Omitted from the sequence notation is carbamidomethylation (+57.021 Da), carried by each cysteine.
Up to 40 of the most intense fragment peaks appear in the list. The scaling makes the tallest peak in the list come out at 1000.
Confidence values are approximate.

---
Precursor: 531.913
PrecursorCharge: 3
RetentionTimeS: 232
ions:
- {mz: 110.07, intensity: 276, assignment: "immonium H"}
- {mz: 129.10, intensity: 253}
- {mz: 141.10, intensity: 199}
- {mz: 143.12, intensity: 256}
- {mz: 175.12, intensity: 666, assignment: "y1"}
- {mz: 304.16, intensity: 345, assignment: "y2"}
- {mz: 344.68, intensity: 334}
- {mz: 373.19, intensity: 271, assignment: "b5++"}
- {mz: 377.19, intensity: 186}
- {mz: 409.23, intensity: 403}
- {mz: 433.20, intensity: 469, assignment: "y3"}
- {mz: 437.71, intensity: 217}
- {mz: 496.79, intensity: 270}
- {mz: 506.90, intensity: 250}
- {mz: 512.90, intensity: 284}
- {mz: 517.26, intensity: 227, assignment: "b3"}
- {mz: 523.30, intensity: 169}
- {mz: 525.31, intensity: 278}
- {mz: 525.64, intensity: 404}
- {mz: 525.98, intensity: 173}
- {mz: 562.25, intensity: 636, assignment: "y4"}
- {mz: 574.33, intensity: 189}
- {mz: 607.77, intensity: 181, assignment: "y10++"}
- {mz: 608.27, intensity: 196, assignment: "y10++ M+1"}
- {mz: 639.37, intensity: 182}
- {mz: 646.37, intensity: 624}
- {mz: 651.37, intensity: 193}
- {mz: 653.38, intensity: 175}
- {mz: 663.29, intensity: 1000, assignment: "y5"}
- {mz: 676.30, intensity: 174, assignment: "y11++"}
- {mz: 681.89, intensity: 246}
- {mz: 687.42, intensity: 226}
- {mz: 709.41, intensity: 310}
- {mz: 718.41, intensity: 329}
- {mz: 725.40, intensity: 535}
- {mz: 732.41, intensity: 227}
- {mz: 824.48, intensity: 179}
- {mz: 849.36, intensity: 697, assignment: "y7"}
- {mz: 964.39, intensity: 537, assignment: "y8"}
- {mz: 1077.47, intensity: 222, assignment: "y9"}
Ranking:
1. K[GG]HHLDGETEEER: 99%
Modified residues: a diglycine remnant of ubiquitin on K1
Molecular formula: C64H100N22O26
Theoretical neutral mass: 1592.7179 Da
Cleavages seen: 10 of 11
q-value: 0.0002
Precursor neutral mass: 1592.717 Da

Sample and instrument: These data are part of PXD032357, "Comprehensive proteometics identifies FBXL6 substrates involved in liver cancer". The specimen is from Mus musculus. The sample: material: liver tissue; health: tumour-adjacent tissue. The protease used was trypsin. Spectra from Orbitrap Fusion, fragmentation method HCD.